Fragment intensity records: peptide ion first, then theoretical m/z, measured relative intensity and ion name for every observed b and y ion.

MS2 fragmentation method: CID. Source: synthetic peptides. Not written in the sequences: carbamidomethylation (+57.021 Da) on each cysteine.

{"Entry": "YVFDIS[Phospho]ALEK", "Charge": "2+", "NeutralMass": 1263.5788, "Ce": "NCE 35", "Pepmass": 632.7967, "msms": [[263.139,41.0,"b2"],[276.155,39.0,"y2"],[314.141,28.0,"y5++"],[389.239,12.0,"y3"],[410.207,14.0,"b3"],[428.197,21.0,"y7++"],[460.277,17.0,"y4"],[501.731,88.0,"y8++"],[525.234,20.0,"b4"],[551.265,14.0,"y9++"],[627.275,4.0,"y5"],[638.318,3.0,"b5"],[740.359,13.0,"y6"],[805.317,7.0,"b6"],[855.386,36.0,"y7"],[876.354,10.0,"b7"],[989.438,4.0,"b8"],[1002.454,100.0,"y8"],[1101.523,11.0,"y9"],[1118.481,8.0,"b9"]]}

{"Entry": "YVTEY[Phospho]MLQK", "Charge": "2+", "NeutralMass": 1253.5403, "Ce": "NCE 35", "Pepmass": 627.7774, "msms": [[263.139,16.0,"b2"],[275.171,2.0,"y2"],[364.187,4.0,"b3"],[388.255,2.0,"y3"],[493.229,3.0,"b4"],[496.712,34.0,"y7++"],[519.296,4.0,"y4"],[546.246,4.0,"y8++"],[736.259,3.0,"b5"],[762.326,14.0,"y5"],[867.299,2.0,"b6"],[891.368,11.0,"y6"],[980.383,4.0,"b7"],[992.416,100.0,"y7"],[1091.484,2.0,"y8"],[1108.442,9.0,"b8"]]}

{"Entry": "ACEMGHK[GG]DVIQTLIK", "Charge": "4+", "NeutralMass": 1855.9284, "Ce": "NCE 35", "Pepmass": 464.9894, "msms": [[147.113,5.0,"y1"],[187.144,4.0,"y3++"],[232.075,12.0,"b2"],[237.668,2.0,"y4++"],[260.197,9.0,"y2"],[301.697,4.0,"y5++"],[343.623,3.0,"b6++"],[348.473,2.0,"b8+++"],[358.239,3.0,"y6++"],[361.118,4.0,"b3"],[373.281,8.0,"y3"],[381.495,5.0,"b9+++"],[391.240,4.0,"y9+++"],[407.773,15.0,"y7++"],[419.190,47.0,"b10+++"],[436.926,14.0,"y10+++"],[455.933,100.0,"y11+++"],[465.287,1.0,"y8++"],[474.329,29.0,"y4"],[492.158,3.0,"b4"],[495.559,3.0,"b12+++"],[499.613,5.0,"y12+++"],[522.205,12.0,"b8++"],[533.254,5.0,"b13+++"],[542.628,14.0,"y13+++"],[549.180,2.0,"b5"],[570.948,2.0,"b14+++"],[571.740,19.0,"b9++"],[586.356,7.0,"y9++"],[595.971,34.0,"y14+++"],[602.387,36.0,"y5"],[628.282,14.0,"b10++"],[654.885,2.0,"y10++"],[683.396,5.0,"y11++"],[686.238,3.0,"b6"],[692.311,3.0,"b11++"],[715.471,6.0,"y6"],[742.835,5.0,"b12++"],[748.916,1.0,"y12++"],[799.377,6.0,"b13++"],[814.540,1.0,"y7"]]}

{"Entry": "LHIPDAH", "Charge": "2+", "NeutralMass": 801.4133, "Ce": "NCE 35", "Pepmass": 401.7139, "msms": [[156.077,14.0,"y1"],[227.114,63.0,"y2"],[251.150,94.0,"b2"],[276.642,1.0,"y5++"],[288.661,2.0,"b5++"],[324.179,68.0,"b6++"],[342.141,2.0,"y3"],[345.172,32.0,"y6++"],[364.234,88.0,"b3"],[439.194,72.0,"y4"],[552.278,100.0,"y5"],[576.314,52.0,"b5"],[647.351,10.0,"b6"],[689.337,2.0,"y6"]]}

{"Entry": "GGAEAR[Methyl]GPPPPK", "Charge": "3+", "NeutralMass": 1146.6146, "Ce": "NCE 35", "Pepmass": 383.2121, "msms": [[115.050,3.0,"b2"],[186.087,8.0,"b3"],[244.166,1.0,"y2"],[268.166,5.0,"y5++"],[278.646,6.0,"b6++"],[296.676,4.0,"y6++"],[307.156,1.0,"b7++"],[315.130,6.0,"b4"],[341.218,5.0,"y3"],[355.683,16.0,"b8++"],[404.209,7.0,"b9++"],[417.253,47.0,"y8++"],[438.271,15.0,"y4"],[452.735,4.0,"b10++"],[481.775,85.0,"y9++"],[501.262,2.0,"b11++"],[517.293,100.0,"y10++"],[535.324,1.0,"y5"],[545.804,2.0,"y11++"],[556.284,2.0,"b6"],[592.345,6.0,"y6"],[613.305,3.0,"b7"]]}

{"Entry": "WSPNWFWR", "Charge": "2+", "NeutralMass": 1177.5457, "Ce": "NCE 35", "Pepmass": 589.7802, "msms": [[175.119,1.0,"y1"],[274.119,14.0,"b2"],[361.198,7.0,"y2"],[453.224,100.0,"y6++"],[496.741,4.0,"y7++"],[508.267,15.0,"y3"],[671.294,3.0,"b5"],[694.346,5.0,"y4"],[808.389,3.0,"y5"],[818.362,2.0,"b6"],[905.442,68.0,"y6"],[992.474,4.0,"y7"],[1004.441,1.0,"b7"]]}

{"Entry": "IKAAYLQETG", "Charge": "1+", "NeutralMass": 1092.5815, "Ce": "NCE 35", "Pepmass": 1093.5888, "msms": [[306.130,1.0,"y3"],[434.188,5.0,"y4"],[547.272,25.0,"y5"],[660.408,41.0,"b6"],[710.336,6.0,"y6"],[781.373,4.0,"y7"],[788.466,43.0,"b7"],[852.410,5.0,"y8"],[917.509,100.0,"b8"],[980.505,5.0,"y9"],[1018.557,94.0,"b9"]]}

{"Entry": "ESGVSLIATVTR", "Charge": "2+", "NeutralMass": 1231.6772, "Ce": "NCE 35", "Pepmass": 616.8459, "msms": [[217.082,1.0,"b2"],[274.103,3.0,"b3"],[276.167,17.0,"y2"],[373.172,12.0,"b4"],[375.235,20.0,"y3"],[460.204,4.0,"b5"],[476.283,52.0,"y4"],[508.809,5.0,"y10++"],[547.320,100.0,"y5"],[552.325,1.0,"y11++"],[573.288,16.0,"b6"],[660.404,76.0,"y6"],[686.372,20.0,"b7"],[757.409,17.0,"b8"],[773.488,26.0,"y7"],[858.457,6.0,"b9"],[860.520,86.0,"y8"],[957.525,4.0,"b10"],[959.588,2.0,"y9"],[1016.610,7.0,"y10"],[1058.573,2.0,"b11"]]}

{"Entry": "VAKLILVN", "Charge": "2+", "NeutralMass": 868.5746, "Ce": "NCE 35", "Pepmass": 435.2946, "msms": [[133.061,24.0,"y1"],[171.113,13.0,"b2"],[232.129,16.0,"y2"],[299.208,4.0,"b3"],[345.213,40.0,"y3"],[369.268,9.0,"b7++"],[385.760,2.0,"y7++"],[412.292,8.0,"b4"],[458.297,7.0,"y4"],[525.376,55.0,"b5"],[571.381,5.0,"y5"],[638.460,26.0,"b6"],[699.476,32.0,"y6"],[737.528,100.0,"b7"],[770.513,5.0,"y7"]]}

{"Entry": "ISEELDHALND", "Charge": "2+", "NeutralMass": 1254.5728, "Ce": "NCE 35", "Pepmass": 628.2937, "msms": [[201.123,4.0,"b2"],[248.088,30.0,"y2"],[330.166,1.0,"b3"],[361.172,4.0,"y3"],[432.209,3.0,"y4"],[448.211,2.0,"b8++"],[459.209,9.0,"b4"],[463.714,1.0,"y8++"],[504.753,21.0,"b9++"],[528.236,7.0,"y9++"],[561.775,100.0,"b10++"],[569.268,8.0,"y5"],[571.752,4.0,"y10++"],[572.293,11.0,"b5"],[684.295,12.0,"y6"],[687.320,4.0,"b6"],[797.379,9.0,"y7"],[824.378,6.0,"b7"],[895.416,16.0,"b8"],[926.421,6.0,"y8"],[1008.500,90.0,"b9"],[1055.464,10.0,"y9"],[1122.543,3.0,"b10"],[1142.496,5.0,"y10"]]}

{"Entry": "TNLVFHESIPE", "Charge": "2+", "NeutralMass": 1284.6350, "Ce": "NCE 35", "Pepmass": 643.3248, "msms": [[245.113,49.0,"y2"],[329.182,1.0,"b3"],[358.197,2.0,"y3"],[569.798,2.0,"b10++"],[574.272,1.0,"y5"],[575.319,2.0,"b5"],[711.331,2.0,"y6"],[712.378,2.0,"b6"],[841.420,11.0,"b7"],[858.399,3.0,"y7"],[928.452,4.0,"b8"],[957.468,2.0,"y8"],[1041.536,100.0,"b9"],[1070.552,1.0,"y9"]]}

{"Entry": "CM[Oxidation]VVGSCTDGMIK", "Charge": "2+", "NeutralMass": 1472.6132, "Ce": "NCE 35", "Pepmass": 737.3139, "msms": [[260.197,3.0,"y2"],[308.073,15.0,"b2"],[391.237,2.0,"y3"],[407.142,30.0,"b3"],[412.686,1.0,"y7++"],[448.259,10.0,"y4"],[456.202,2.0,"y8++"],[506.210,27.0,"b4"],[534.247,1.0,"y10++"],[563.232,11.0,"b5"],[650.264,4.0,"b6"],[657.299,6.0,"y12++"],[664.333,8.0,"y6"],[810.294,2.0,"b7"],[824.364,10.0,"y7"],[911.342,21.0,"b8"],[968.418,100.0,"y9"],[1026.369,6.0,"b9"],[1067.486,55.0,"y10"],[1083.390,3.0,"b10"],[1166.554,29.0,"y11"],[1214.431,5.0,"b11"],[1327.515,6.0,"b12"]]}